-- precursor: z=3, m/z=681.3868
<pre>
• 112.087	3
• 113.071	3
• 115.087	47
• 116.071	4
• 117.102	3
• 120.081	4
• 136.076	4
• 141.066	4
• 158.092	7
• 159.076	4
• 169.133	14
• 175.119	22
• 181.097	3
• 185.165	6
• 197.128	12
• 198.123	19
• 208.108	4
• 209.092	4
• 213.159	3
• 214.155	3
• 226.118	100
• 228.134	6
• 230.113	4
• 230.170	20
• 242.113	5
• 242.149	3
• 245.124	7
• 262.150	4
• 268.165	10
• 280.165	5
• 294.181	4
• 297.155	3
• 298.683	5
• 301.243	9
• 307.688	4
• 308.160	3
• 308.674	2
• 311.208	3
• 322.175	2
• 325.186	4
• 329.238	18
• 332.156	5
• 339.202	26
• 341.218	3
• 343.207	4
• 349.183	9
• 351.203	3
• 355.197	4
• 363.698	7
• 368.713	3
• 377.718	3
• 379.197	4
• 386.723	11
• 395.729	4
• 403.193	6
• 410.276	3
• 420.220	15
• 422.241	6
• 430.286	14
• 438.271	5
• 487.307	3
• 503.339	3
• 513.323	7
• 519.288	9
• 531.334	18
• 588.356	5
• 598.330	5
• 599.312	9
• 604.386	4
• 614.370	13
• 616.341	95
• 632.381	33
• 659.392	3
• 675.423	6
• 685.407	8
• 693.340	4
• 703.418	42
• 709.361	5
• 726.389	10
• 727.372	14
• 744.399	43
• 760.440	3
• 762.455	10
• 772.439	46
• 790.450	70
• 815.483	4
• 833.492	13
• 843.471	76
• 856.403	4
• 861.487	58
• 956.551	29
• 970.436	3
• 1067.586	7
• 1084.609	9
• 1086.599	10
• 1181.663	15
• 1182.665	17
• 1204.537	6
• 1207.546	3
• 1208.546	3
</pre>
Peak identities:
- 175.119: y1 +R
- 262.150: y2 +S
- 349.183: y3 +S
- 420.220: y4 +A
- 519.288: y5 +V
- 616.341: y6 +P
- 308.674: y6++
- 744.399: y7 +Q
- 843.471: y8 +V
- 422.241: y8++
- 956.551: y9 +L
- 1084.609: y10 +Q
- 1181.663: y11 +P
- 329.238: b1 +[TMT6plex]-V
- 430.286: b2 +T
- 531.334: b3 +T
- 632.381: b4 +T
- 703.418: b5 +A
- 790.450: b6 +S
- 861.487: b7 +A
- 1086.599: b9 +PQ
- 158.092: y1-NH3
- 245.124: y2-NH3
- 332.156: y3-NH3
- 403.193: y4-NH3
- 598.330: y6-H2O
- 599.312: y6-NH3
- 726.389: y7-H2O
- 727.372: y7-NH3
- 363.698: y7-H2O++
- 1067.586: y10-NH3
- 513.323: b3-H2O
- 614.370: b4-H2O
- 685.407: b5-H2O
- 772.439: b6-H2O
- 1182.665: b10-NH3
- 301.243: a1
- 503.339: a3
- 604.386: a4
- 675.423: a5
- 762.455: a6
- 833.492: a7
- 141.066: internal AS-H2O
- 159.076: internal AS
- 169.133: internal PV-CO
- 185.165: internal LV-CO
- 197.128: internal PV
- 198.123: internal PQ-CO
- 213.159: internal LV
- 214.155: internal QL-CO
- 226.118: internal PQ
- 228.134: internal VQ
- 230.113: internal ASA
- 242.149: internal QL
- 268.165: internal PVA
- 297.155: internal APQ
- 325.186: internal VQP
- 339.202: internal PQL
- 341.218: internal QLV
- 355.197: internal PVAS
- 438.271: internal PQLV
- 112.087: imm. R-NH3
- 230.170: whole tag
Peptide call: [TMT6plex]-VTTTASAPQLVQPVASSR (0.99)
Molecular formula: C85[13C]4H153N24[15N]O29 | Calculated mass: 2041.1371 Da | Precursor error: +0.7 ppm | Share of listed intensity explained: 85% | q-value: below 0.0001 | Protein match: Fondue, isoform B (fon, Q9VIX7) | Residues: 288-305 | Taxon: Drosophila melanogaster | Measured neutral mass: 2041.139 Da | Stretches of unproven order: none

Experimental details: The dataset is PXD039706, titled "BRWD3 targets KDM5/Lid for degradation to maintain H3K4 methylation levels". Source organism: Drosophila melanogaster. Recorded for this sample: material: embryos; time: 18-24 h after egg laying; extract: anti-HA immunoprecipitation; mixed conditions: BRWD3-HA IP and Oregon-R control IP, 3 replicates each. The digesting enzyme was trypsin. Setup: Orbitrap Fusion, HCD.